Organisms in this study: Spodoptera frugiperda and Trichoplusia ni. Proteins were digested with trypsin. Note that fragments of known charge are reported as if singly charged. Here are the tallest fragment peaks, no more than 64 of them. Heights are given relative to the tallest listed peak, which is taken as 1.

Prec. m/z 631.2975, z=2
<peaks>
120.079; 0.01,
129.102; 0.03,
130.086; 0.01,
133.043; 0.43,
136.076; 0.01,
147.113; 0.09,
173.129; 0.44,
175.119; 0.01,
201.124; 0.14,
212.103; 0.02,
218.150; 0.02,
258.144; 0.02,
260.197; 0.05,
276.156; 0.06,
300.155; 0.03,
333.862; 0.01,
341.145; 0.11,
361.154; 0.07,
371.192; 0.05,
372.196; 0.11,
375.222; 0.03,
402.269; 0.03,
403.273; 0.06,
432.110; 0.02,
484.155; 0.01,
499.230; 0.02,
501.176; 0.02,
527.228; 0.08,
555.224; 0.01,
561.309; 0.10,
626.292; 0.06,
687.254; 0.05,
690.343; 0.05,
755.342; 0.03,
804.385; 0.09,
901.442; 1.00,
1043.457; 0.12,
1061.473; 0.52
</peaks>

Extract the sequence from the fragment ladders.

For precursor m/z 631.2975 and charge 2+: neutral mass 1260.580 Da.

y fragments, read from the C-terminus, starting with one water and one proton (19.018):
y1 147.113: +128.095 = K
y2 276.156: +129.043 = E
y3 375.222: +99.066 = V
y4 561.309: +186.087 = W
y5 690.343: +129.034 = E
y6 804.385: +114.042 = N
y7 901.442: +97.057 = P
y8 1061.473: +160.031 = C(+57.02)
From the last y ion to the whole peptide (MH+): 200.11 = tentatively L/I + S, or T + V, order unknown

b ladder, starting at 1.007 for a proton, read from the N-terminus:
b2 201.124: +200.117 = tentatively L/I + S, or T + V, order unknown
b3 361.154: +160.030 = C(+57.02)

From these steps alone: {200.117}C(+57.02)PNEWVEK.

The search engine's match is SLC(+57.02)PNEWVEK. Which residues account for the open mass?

The gap of 200.117 is SL, calculated 200.116.
Peptide mass: 1260.581 Da (calculated).

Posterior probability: 99%
Peaks accounted for:
y1 147.113
y2 276.156
y3 375.222
y4 561.309
y5 690.343
y6 804.385
y7 901.442
y8 1061.473
b2 201.124
b3 361.154
y1-H2O 129.102
y1-NH3 130.086
y2-H2O 258.144
y8-H2O 1043.457
b5-NH3 555.224
a2 173.129
internal PN 212.103
internal PNE 341.145
internal C(+57.02)PNE 501.176
internal PNEW 527.228
internal PNEWV 626.292
internal PNEWVE 755.342
C(cam) immonium 133.043